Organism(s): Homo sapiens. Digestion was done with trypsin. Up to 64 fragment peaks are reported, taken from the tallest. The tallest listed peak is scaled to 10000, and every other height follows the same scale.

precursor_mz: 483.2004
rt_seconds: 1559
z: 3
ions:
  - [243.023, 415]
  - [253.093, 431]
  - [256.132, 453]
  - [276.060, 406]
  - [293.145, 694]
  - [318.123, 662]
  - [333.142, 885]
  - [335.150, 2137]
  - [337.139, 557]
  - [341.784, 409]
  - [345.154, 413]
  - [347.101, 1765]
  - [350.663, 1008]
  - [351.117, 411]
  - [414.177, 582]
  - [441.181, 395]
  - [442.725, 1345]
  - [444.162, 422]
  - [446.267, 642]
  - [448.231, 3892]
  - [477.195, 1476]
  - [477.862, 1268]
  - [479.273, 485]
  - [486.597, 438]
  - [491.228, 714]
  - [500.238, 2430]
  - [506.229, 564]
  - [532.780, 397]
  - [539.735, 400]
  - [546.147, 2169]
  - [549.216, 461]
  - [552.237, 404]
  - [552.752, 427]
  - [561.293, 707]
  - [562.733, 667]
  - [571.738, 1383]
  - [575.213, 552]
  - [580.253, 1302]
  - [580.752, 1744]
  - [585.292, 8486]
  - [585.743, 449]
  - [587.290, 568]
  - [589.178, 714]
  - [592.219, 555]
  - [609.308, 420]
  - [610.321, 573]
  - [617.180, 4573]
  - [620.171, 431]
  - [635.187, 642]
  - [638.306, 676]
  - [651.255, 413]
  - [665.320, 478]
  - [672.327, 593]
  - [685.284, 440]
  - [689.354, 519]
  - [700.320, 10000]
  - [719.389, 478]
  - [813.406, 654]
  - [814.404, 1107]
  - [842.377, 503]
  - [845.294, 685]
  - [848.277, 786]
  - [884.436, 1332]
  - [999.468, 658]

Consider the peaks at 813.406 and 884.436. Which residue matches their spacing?
Gap of 71.030 observed, consistent with residue mass 71.037 for alanine (A).

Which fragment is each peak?
internal-DH 253.09
y4^2+ 293.15
y2-NH3 318.12
y2 335.15
internal-C(cam)DA 347.10
y5^2+ 350.66
y7^2+ 442.73
y3 448.23
prec-H2O^3+ 477.20
y8-H2O^2+ 491.23
y8^2+ 500.24
b4-H2O 546.15
y9-NH3^2+ 571.74
y9^2+ 580.25
y9^2+ isotope 580.75
y4 585.29
b5-H2O 617.18
b5 635.19
y10-H2O^2+ 651.26
y5 700.32
y6 813.41
b7-H2O 845.29
y7 884.44
y8 999.47

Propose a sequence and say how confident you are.
- QC(cam)C(cam)DAIDHLC(cam)R, 99%

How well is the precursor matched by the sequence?
Using the theoretical m/z of 483.2007, one obtains an error of -0.6 ppm.

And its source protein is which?
DNA-dependent protein kinase catalytic subunit (PRKDC, P78527), residues 1126 to 1136.

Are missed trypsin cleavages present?
No, none.

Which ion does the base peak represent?
It is y5 at m/z 700.320: the last 5 residues (DHLCR), charge 1+.